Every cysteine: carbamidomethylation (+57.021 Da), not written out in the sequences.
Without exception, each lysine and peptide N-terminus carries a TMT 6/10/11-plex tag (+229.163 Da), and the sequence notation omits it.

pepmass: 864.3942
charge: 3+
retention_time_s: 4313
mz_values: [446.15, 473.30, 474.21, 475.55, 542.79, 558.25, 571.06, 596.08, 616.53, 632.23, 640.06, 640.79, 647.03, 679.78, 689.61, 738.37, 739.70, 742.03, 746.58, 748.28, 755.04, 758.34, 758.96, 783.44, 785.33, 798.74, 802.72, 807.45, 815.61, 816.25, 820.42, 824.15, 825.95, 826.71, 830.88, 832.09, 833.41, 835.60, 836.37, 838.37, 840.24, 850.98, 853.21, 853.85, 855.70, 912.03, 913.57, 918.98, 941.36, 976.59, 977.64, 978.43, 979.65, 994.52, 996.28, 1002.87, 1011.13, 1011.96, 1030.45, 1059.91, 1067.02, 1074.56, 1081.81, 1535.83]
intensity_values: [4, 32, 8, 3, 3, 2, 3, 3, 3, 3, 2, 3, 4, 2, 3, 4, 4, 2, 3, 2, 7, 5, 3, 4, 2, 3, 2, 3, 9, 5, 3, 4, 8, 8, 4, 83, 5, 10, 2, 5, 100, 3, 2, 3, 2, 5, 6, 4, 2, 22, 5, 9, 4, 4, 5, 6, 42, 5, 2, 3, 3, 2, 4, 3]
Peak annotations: 473.30: y2 | 826.71: y5 | 913.57: y6 | 807.45: y13^2 | 446.15: b2 | 632.23: b3 | 978.43: b7 | 647.03: b10^2 | 840.24: b14^2 | 918.98: b16^2 | 976.59: b17^2 | 815.61: y6-H3PO4 | 758.34: y13-H3PO4^2 | 1011.13: b18-H3PO4^2 | 832.09: parent-H3PO4^3 | 474.21: y2 iso1
Putative peptide: TDWSSGDASRPSSDSADS[Phospho]PK
P(correct): 99%
Alternative assignments: n/a
Elemental formula: C98[13C]8H166N27[15N]2O44P
Monoisotopic mass: 2590.1590 Da
Matched intensity: 67%
Cleavages seen: 9 of 19
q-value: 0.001
From protein: Rho guanine nucleotide exchange factor 12 (Arhgef12, Q8R4H2)
Protein positions: 292-311
Measured neutral mass: 2590.161 Da

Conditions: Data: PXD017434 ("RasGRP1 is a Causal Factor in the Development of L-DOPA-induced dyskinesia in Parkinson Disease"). Sample source (organism): Mus musculus. Striatum lysed in RIPA, acetone precipitated, reduced/alkylated, trypsin digested, TMT labelled and pooled; phosphopeptides enriched with Fe-NTA; nanoLC on PepMap C18 (240 min gradient), Orbitrap Fusion SPS-MS3. The peptides result from digestion with trypsin. Mass spectrometer: Orbitrap Fusion. Fragmentation method: CID. The fragment scans are low resolution (about ±0.5 m/z).